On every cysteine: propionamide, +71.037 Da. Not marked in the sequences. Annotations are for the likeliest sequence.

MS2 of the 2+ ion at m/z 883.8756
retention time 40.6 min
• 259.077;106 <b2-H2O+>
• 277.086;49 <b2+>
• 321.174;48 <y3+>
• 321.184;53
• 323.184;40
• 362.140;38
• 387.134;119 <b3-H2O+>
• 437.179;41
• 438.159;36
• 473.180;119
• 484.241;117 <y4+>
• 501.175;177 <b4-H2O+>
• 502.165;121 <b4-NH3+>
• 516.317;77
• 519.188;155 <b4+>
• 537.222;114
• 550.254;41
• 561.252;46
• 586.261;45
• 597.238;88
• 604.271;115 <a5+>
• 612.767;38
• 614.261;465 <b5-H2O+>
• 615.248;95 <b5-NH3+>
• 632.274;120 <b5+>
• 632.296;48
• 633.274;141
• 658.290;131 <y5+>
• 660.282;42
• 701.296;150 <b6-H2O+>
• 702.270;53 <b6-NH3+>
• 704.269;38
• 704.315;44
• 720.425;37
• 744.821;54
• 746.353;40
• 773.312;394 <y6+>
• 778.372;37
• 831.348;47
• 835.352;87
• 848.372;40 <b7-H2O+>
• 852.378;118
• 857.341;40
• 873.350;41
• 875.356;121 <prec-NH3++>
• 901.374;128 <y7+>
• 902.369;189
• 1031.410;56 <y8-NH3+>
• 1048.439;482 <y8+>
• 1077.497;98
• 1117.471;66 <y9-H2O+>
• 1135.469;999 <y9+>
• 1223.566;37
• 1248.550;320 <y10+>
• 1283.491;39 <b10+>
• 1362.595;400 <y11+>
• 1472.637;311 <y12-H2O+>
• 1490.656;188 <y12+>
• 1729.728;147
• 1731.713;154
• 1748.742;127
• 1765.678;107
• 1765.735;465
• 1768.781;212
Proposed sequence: EM[+15.9949]QNLSFQDCYSSK [confident]
Elemental formula: C73H111N19O28S2 | Share of listed intensity explained: 64% | Bonds covered: 10 of 13 | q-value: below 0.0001 | Species: Homo sapiens | Residues whose order the peaks leave open: E1-M2, S12-K14

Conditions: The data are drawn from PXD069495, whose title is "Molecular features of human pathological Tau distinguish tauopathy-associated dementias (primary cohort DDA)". This one is from Homo sapiens. The sample: material: cerebral cortex; clinical group: chronic traumatic encephalopathy; extract: sarkosyl-insoluble fraction. Proteolysis: trypsin. Note that the instrument was timsTOF Pro.